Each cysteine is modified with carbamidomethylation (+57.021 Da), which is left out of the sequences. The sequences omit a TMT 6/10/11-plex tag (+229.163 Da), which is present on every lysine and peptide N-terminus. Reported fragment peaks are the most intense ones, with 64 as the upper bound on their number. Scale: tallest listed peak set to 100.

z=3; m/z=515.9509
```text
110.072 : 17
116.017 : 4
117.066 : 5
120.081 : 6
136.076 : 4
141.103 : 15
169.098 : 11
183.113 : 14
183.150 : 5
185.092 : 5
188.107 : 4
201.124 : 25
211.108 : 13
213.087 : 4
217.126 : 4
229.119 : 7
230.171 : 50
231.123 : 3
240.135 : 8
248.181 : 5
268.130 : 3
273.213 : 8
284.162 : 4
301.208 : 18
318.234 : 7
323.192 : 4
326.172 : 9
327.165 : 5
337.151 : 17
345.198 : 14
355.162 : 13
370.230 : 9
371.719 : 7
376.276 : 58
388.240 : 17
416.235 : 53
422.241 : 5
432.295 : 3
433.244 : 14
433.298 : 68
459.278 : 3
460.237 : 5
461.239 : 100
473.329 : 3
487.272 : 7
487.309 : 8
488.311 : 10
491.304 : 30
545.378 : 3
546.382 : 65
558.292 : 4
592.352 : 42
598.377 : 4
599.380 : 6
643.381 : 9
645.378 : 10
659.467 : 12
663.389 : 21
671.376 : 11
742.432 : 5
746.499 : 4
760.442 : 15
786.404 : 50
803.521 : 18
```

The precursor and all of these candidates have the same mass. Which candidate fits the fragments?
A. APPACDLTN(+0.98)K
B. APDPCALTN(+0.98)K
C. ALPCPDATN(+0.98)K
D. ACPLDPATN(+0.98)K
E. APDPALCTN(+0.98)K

Choice D, ACPLDPATN(+0.98)K.

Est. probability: 0.99
What each peak is: internal PA-CO at 141.103; internal PA at 169.098; internal DP-CO at 185.092; internal LD-CO at 201.124; internal DP at 213.087; internal LD at 229.119; intact tag at 230.171; a1 at 273.213; b1 at 301.208; y4-H2O(2+) at 323.192; internal PLD at 326.172; y5-H2O(2+) at 371.719; y1 at 376.276; a2 at 433.244; b2 at 461.239; y2 at 491.304; b3 at 558.292; y3 at 592.352; a4 at 643.381; y4-H2O at 645.378; y4 at 663.389; b4 at 671.376; y5-H2O at 742.432; y5 at 760.442; b5 at 786.404